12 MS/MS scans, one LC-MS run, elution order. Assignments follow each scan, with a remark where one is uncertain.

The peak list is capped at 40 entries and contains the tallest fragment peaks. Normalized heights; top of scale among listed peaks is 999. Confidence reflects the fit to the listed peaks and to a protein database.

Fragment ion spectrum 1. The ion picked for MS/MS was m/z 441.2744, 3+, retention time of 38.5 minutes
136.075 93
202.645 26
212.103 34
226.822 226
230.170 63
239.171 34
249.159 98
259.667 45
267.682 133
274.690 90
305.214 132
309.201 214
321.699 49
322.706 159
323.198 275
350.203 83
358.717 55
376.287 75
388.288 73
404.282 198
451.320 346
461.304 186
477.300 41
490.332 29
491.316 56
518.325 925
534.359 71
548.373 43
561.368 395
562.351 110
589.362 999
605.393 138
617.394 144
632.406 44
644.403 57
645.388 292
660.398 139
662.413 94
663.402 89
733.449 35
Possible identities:
1. [+304.2071]-VGGAAQT[-18.0106]K[+304.2071] (good)
Annotated peaks:
136.075 93 ?
202.645 26 ?
212.103 34 internal QT[-18.0106]
226.822 226 ?
230.170 63 ?
239.171 34 ?
249.159 98 ?
259.667 45 ?
267.682 133 y(2)++
274.690 90 ?
305.214 132 intact tag
309.201 214 ?
321.699 49 ?
322.706 159 y(3)-H2O++
323.198 275 y(3)-NH3++
350.203 83 ?
358.717 55 y(4)-NH3++
376.287 75 a(1)
388.288 73 ?
404.282 198 b(1)
451.320 346 y(1)
461.304 186 b(2)
477.300 41 ?
490.332 29 a(3)
491.316 56 ?
518.325 925 b(3)
534.359 71 y(2)
548.373 43 ?
561.368 395 a(4)
562.351 110 ?
589.362 999 b(4)
605.393 138 ?
617.394 144 ?
632.406 44 a(5)
644.403 57 y(3)-H2O
645.388 292 y(3)-NH3
660.398 139 b(5)
662.413 94 y(3)
663.402 89 ?
733.449 35 y(4)

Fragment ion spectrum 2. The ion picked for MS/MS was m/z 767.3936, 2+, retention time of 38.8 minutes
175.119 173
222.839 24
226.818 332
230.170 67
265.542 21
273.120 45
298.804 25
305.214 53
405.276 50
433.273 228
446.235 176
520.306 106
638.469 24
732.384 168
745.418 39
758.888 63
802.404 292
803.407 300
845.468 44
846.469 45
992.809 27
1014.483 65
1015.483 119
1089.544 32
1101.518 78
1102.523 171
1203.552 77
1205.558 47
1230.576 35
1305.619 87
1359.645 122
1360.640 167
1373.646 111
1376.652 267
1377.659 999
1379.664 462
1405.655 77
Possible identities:
1. [+304.2071]-QSPDINQ[+0.9840]GVDR (good)
2. [+304.2071]-QSPDIN[+0.9840]QGVDR (speculative)
The site of the modification is ambiguous.
Annotated peaks for the leading candidate:
175.119 173 y(1)
222.839 24 ?
226.818 332 ?
230.170 67 ?
265.542 21 ?
273.120 45 y(2)-NH3
298.804 25 ?
305.214 53 intact tag
405.276 50 a(1)
433.273 228 b(1)
446.235 176 y(4)
520.306 106 b(2)
638.469 24 ?
732.384 168 b(4)
745.418 39 ?
758.888 63 precursor-NH3++
802.404 292 y(7)
803.407 300 y(7) M+1
845.468 44 b(5)
846.469 45 b(5) M+1
992.809 27 ?
1014.483 65 y(9)
1015.483 119 ?
1089.544 32 ?
1101.518 78 y(10)
1102.523 171 ?
1203.552 77 ?
1205.558 47 ?
1230.576 35 ?
1305.619 87 ?
1359.645 122 ?
1360.640 167 ?
1373.646 111 ?
1376.652 267 ?
1377.659 999 ?
1379.664 462 ?
1405.655 77 ?

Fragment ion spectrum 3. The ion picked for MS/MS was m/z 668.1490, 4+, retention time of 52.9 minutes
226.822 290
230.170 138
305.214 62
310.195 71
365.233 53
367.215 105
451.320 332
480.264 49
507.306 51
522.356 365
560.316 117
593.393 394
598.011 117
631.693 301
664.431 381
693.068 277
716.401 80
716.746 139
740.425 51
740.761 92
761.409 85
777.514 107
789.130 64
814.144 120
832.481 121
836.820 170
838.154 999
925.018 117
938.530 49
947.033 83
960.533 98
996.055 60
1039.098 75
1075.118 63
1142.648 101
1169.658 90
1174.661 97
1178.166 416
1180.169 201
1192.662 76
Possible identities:
1. [+304.2071]-TGRNPQ[+0.9840]TGK[+304.2071]EITIAAAK[+304.2071] (good)
2. [+304.2071]-TGRN[+0.9840]PQTGK[+304.2071]EITIAAAK[+304.2071] (speculative)
The site of the modification is ambiguous.
Annotated peaks for the leading candidate:
226.822 290 ?
230.170 138 ?
305.214 62 intact tag
310.195 71 b(3)++
365.233 53 ?
367.215 105 b(4)++
451.320 332 y(1)
480.264 49 b(6)++
507.306 51 ?
522.356 365 y(2)
560.316 117 b(10)+++
593.393 394 y(3)
598.011 117 b(11)+++
631.693 301 b(12)+++
664.431 381 y(4)
693.068 277 b(14)+++
716.401 80 b(4)-NH3
716.746 139 b(15)+++
740.425 51 b(16)+++
740.761 92 b(16)+++ M+1
761.409 85 ?
777.514 107 y(5)
789.130 64 ?
814.144 120 ?
832.481 121 ?
836.820 170 ?
838.154 999 ?
925.018 117 ?
938.530 49 b(12)-NH3++
947.033 83 b(12)++
960.533 98 ?
996.055 60 ?
1039.098 75 b(14)++
1075.118 63 ?
1142.648 101 ?
1169.658 90 ?
1174.661 97 ?
1178.166 416 ?
1180.169 201 ?
1192.662 76 ?

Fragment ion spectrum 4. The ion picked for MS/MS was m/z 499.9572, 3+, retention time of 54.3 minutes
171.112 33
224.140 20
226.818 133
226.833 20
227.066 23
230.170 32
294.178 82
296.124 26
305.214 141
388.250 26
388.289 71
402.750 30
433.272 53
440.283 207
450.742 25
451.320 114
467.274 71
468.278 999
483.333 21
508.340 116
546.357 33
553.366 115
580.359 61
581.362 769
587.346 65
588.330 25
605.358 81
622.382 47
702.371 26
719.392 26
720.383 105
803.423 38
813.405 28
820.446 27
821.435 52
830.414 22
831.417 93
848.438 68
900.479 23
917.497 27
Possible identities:
1. [+304.2071]-YLPTD[-18.0106]NGK[+304.2071] (fair)
2. [+304.2071]-YLPT[-18.0106]DNGK[+304.2071] (speculative)
The site of the modification is ambiguous.
Annotated peaks for the leading candidate:
171.112 33 ?
224.140 20 ?
226.818 133 ?
226.833 20 ?
227.066 23 ?
230.170 32 ?
294.178 82 ?
296.124 26 internal PTD[-18.0106]
305.214 141 intact tag
388.250 26 ?
388.289 71 ?
402.750 30 ?
433.272 53 ?
440.283 207 a(1)
450.742 25 y(6)-NH3++
451.320 114 y(1)
467.274 71 ?
468.278 999 b(1)
483.333 21 ?
508.340 116 y(2)
546.357 33 ?
553.366 115 a(2)
580.359 61 ?
581.362 769 b(2)
587.346 65 ?
588.330 25 ?
605.358 81 y(3)-NH3
622.382 47 y(3)
702.371 26 y(4)-NH3
719.392 26 y(4)
720.383 105 ?
803.423 38 y(5)-NH3
813.405 28 ?
820.446 27 y(5)
821.435 52 ?
830.414 22 ?
831.417 93 ?
848.438 68 ?
900.479 23 y(6)-NH3
917.497 27 y(6)

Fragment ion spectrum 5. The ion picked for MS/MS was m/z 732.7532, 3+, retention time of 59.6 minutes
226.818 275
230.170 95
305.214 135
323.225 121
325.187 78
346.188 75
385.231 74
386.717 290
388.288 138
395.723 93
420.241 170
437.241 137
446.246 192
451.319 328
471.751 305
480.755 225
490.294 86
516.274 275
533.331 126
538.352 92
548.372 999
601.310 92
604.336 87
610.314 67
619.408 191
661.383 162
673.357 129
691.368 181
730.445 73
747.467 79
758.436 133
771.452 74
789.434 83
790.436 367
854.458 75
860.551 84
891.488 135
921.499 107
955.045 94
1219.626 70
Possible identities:
1. [+304.2071]-NNASVTSATSVIQAPK[+304.2071] (firm)
Annotated peaks:
226.818 275 ?
230.170 95 ?
305.214 135 intact tag
323.225 121 ?
325.187 78 ?
346.188 75 ?
385.231 74 ?
386.717 290 ?
388.288 138 ?
395.723 93 ?
420.241 170 ?
437.241 137 ?
446.246 192 ?
451.319 328 y(1)
471.751 305 ?
480.755 225 ?
490.294 86 ?
516.274 275 b(2)-NH3
533.331 126 ?
538.352 92 ?
548.372 999 y(2)
601.310 92 ?
604.336 87 b(3)
610.314 67 ?
619.408 191 y(3)
661.383 162 ?
673.357 129 b(4)-H2O
691.368 181 b(4)
730.445 73 y(4)-NH3
747.467 79 y(4)
758.436 133 ?
771.452 74 ?
789.434 83 ?
790.436 367 b(5)
854.458 75 ?
860.551 84 y(5)
891.488 135 b(6)
921.499 107 ?
955.045 94 ?
1219.626 70 b(10)-H2O

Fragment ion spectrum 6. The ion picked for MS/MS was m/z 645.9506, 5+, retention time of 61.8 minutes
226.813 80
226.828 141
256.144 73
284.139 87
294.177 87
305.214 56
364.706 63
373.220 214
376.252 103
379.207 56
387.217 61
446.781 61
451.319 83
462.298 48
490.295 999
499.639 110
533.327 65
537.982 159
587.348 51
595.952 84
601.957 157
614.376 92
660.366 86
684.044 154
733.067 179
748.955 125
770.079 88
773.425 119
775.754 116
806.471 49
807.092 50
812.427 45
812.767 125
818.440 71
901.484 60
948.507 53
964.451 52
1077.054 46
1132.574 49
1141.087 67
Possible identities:
1. [+304.2071]-ANPWQQFAETHN[+0.9840]K[+304.2071]GDRVEGK[+304.2071] (good)
Annotated peaks:
226.813 80 ?
226.828 141 ?
256.144 73 internal PW-CO
284.139 87 internal PW
294.177 87 ?
305.214 56 intact tag
364.706 63 ?
373.220 214 ?
376.252 103 b(1)
379.207 56 ?
387.217 61 ?
446.781 61 y(5)++
451.319 83 y(1)
462.298 48 a(2)
490.295 999 b(2)
499.639 110 y(8)+++
533.327 65 ?
537.982 159 y(9)+++
587.348 51 b(3)
595.952 84 ?
601.957 157 ?
614.376 92 ?
660.366 86 y(12)+++
684.044 154 y(13)+++
733.067 179 y(14)+++
748.955 125 y(8)++
770.079 88 ?
773.425 119 b(4)
775.754 116 y(15)+++
806.471 49 y(9)++
807.092 50 ?
812.427 45 ?
812.767 125 ?
818.440 71 y(16)+++
901.484 60 b(5)
948.507 53 ?
964.451 52 ?
1077.054 46 ?
1132.574 49 ?
1141.087 67 ?

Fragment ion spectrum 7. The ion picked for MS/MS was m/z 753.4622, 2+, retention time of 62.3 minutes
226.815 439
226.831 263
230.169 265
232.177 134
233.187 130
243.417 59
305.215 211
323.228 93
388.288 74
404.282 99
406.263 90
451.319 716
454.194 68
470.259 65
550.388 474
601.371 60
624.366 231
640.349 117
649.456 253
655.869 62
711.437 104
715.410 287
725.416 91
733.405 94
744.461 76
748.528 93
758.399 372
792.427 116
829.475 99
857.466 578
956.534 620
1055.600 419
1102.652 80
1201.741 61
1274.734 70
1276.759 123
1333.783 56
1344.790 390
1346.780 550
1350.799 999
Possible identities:
1. [+304.2071]-VD[-18.0106]GAEVVVK[+304.2071] (fair)
2. [+304.2071]-VDGAE[-18.0106]VVVK[+304.2071] (speculative)
The site of the modification is ambiguous.
Annotated peaks for the leading candidate:
226.815 439 ?
226.831 263 ?
230.169 265 ?
232.177 134 ?
233.187 130 ?
243.417 59 ?
305.215 211 intact tag
323.228 93 ?
388.288 74 ?
404.282 99 b(1)
406.263 90 ?
451.319 716 y(1)
454.194 68 ?
470.259 65 ?
550.388 474 y(2)
601.371 60 ?
624.366 231 ?
640.349 117 ?
649.456 253 y(3)
655.869 62 ?
711.437 104 ?
715.410 287 ?
725.416 91 ?
733.405 94 ?
744.461 76 precursor-H2O++
748.528 93 y(4)
758.399 372 b(5)
792.427 116 ?
829.475 99 a(6)
857.466 578 b(6)
956.534 620 b(7)
1055.600 419 b(8)
1102.652 80 ?
1201.741 61 ?
1274.734 70 ?
1276.759 123 ?
1333.783 56 ?
1344.790 390 ?
1346.780 550 ?
1350.799 999 ?

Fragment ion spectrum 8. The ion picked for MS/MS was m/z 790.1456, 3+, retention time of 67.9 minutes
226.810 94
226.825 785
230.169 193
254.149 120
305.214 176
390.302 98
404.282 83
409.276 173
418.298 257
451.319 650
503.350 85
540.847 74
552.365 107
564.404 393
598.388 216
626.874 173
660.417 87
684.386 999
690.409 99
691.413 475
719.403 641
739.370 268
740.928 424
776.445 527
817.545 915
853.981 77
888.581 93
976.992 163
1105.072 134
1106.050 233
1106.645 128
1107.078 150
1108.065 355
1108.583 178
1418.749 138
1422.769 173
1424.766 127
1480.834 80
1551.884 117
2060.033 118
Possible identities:
1. [+304.2071]-K[+304.2071]ITQ[+0.9840]GDDLAPGVLK[+304.2071] (good)
Annotated peaks:
226.810 94 ?
226.825 785 ?
230.169 193 ?
254.149 120 internal PGV
305.214 176 intact tag
390.302 98 ?
404.282 83 ?
409.276 173 y(5)++
418.298 257 ?
451.319 650 y(1)
503.350 85 ?
540.847 74 b(4)++
552.365 107 ?
564.404 393 y(2)
598.388 216 ?
626.874 173 b(6)++
660.417 87 ?
684.386 999 b(7)++
690.409 99 ?
691.413 475 ?
719.403 641 ?
739.370 268 ?
740.928 424 b(8)++
776.445 527 b(9)++
817.545 915 y(5)
853.981 77 ?
888.581 93 y(6)
976.992 163 ?
1105.072 134 ?
1106.050 233 ?
1106.645 128 ?
1107.078 150 ?
1108.065 355 ?
1108.583 178 ?
1418.749 138 ?
1422.769 173 ?
1424.766 127 ?
1480.834 80 ?
1551.884 117 b(9)
2060.033 118 ?

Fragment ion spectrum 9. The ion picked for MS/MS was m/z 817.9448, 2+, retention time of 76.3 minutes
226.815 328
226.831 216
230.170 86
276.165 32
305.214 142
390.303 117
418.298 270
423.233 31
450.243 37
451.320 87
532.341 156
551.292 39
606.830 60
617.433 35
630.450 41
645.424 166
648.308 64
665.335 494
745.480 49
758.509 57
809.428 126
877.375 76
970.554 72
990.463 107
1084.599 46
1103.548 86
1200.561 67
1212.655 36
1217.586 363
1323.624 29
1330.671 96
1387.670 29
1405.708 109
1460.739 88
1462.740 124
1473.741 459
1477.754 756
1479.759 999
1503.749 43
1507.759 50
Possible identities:
1. [+304.2071]-INLLDD[-18.0106]NQFTR (tentative)
2. [+304.2071]-INLLD[-18.0106]DNQFTR (tentative)
The site of the modification is ambiguous.
Annotated peaks for the leading candidate:
226.815 328 ?
226.831 216 ?
230.170 86 ?
276.165 32 y(2)
305.214 142 intact tag
390.303 117 a(1)
418.298 270 b(1)
423.233 31 y(3)
450.243 37 ?
451.320 87 ?
532.341 156 b(2)
551.292 39 y(4)
606.830 60 ?
617.433 35 a(3)
630.450 41 ?
645.424 166 b(3)
648.308 64 y(5)-NH3
665.335 494 y(5)
745.480 49 ?
758.509 57 b(4)
809.428 126 precursor-NH3++
877.375 76 y(7)
970.554 72 b(6)
990.463 107 y(8)
1084.599 46 b(7)
1103.548 86 y(9)
1200.561 67 y(10)-NH3
1212.655 36 b(8)
1217.586 363 y(10)
1323.624 29 ?
1330.671 96 ?
1387.670 29 ?
1405.708 109 ?
1460.739 88 ?
1462.740 124 ?
1473.741 459 ?
1477.754 756 ?
1479.759 999 ?
1503.749 43 ?
1507.759 50 ?

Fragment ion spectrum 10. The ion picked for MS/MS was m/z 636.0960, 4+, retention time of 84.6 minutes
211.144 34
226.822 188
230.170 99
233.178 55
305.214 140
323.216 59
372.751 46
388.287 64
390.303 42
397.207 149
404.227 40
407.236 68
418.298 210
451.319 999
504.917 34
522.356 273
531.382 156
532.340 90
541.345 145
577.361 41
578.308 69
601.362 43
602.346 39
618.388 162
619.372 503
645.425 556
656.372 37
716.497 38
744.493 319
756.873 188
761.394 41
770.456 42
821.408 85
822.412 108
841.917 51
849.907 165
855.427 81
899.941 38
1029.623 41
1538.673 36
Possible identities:
1. [+304.2071]-IINVVGEPIDEMGPVNAK[+304.2071], carrying a potassium ion in place of a proton (+37.956 Da) at an undetermined site (good)
Annotated peaks:
211.144 34 internal PI
226.822 188 ?
230.170 99 ?
233.178 55 ?
305.214 140 intact tag
323.216 59 ?
372.751 46 ?
388.287 64 ?
390.303 42 a(1)
397.207 149 internal GEPI
404.227 40 ?
407.236 68 ?
418.298 210 b(1)
451.319 999 y(1)
504.917 34 ?
522.356 273 y(2)
531.382 156 b(2)
532.340 90 ?
541.345 145 ?
577.361 41 ?
578.308 69 ?
601.362 43 ?
602.346 39 ?
618.388 162 y(3)-H2O
619.372 503 y(3)-NH3
645.425 556 b(3)
656.372 37 ?
716.497 38 a(4)
744.493 319 b(4)
756.873 188 y(11)++
761.394 41 ?
770.456 42 ?
821.408 85 ?
822.412 108 ?
841.917 51 ?
849.907 165 y(13)++
855.427 81 ?
899.941 38 ?
1029.623 41 b(7)
1538.673 36 ?

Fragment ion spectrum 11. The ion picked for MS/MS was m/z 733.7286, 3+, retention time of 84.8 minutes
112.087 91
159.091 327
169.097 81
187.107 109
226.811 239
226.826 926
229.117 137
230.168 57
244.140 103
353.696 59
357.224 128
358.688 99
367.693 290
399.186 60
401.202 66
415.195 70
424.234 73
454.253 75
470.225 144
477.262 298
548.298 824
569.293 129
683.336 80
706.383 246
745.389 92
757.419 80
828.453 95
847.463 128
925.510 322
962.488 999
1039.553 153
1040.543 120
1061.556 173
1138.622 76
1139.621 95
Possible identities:
1. [+304.2071]-GDAWIDVVNPATEAVIS[-18.0106]R (good)
Annotated peaks:
112.087 91 Imm-R-NH3
159.091 327 Imm-W
169.097 81 internal PA
187.107 109 ?
226.811 239 ?
226.826 926 ?
229.117 137 internal ID
230.168 57 ?
244.140 103 y(2)
353.696 59 ?
357.224 128 y(3)
358.688 99 ?
367.693 290 ?
399.186 60 internal PATE
401.202 66 internal TEAV
415.195 70 internal WID
424.234 73 ?
454.253 75 y(9)-H2O++
470.225 144 internal PATEA
477.262 298 b(2)
548.298 824 b(3)
569.293 129 internal PATEAV
683.336 80 ?
706.383 246 ?
745.389 92 ?
757.419 80 y(7)
828.453 95 y(8)
847.463 128 b(5)
925.510 322 y(9)
962.488 999 b(6)
1039.553 153 y(10)
1040.543 120 ?
1061.556 173 b(7)
1138.622 76 y(11)
1139.621 95 y(11) M+1

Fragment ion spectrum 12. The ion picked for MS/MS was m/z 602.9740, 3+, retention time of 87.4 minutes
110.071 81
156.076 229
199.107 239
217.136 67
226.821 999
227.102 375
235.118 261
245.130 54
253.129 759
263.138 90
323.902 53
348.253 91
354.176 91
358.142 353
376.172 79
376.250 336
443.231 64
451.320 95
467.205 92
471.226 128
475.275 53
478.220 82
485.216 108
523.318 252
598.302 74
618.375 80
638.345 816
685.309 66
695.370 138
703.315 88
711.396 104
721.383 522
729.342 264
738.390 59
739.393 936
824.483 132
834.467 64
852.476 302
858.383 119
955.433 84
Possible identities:
1. [+304.2071]-AFDTLPEMIMTPH (firm)
Annotated peaks:
110.071 81 Imm-H
156.076 229 y(1)
199.107 239 internal TP
217.136 67 internal MI-CO
226.821 999 ?
227.102 375 internal PE
235.118 261 y(2)-H2O
245.130 54 internal MI
253.129 759 y(2)
263.138 90 ?
323.902 53 ?
348.253 91 a(1)
354.176 91 y(3)
358.142 353 internal PEM
376.172 79 internal MIM
376.250 336 b(1)
443.231 64 internal IMTP
451.320 95 ?
467.205 92 y(4)-H2O
471.226 128 internal LPEM
475.275 53 ?
478.220 82 y(8)++
485.216 108 y(4)
523.318 252 b(2)
598.302 74 y(5)
618.375 80 ?
638.345 816 b(3)
685.309 66 ?
695.370 138 ?
703.315 88 internal PEMIMT
711.396 104 a(4)
721.383 522 b(4)-H2O
729.342 264 y(6)
738.390 59 ?
739.393 936 b(4)
824.483 132 a(5)
834.467 64 b(5)-H2O
852.476 302 b(5)
858.383 119 y(7)
955.433 84 y(8)

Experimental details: The digesting enzyme was trypsin. Data were collected on Orbitrap Fusion Lumos.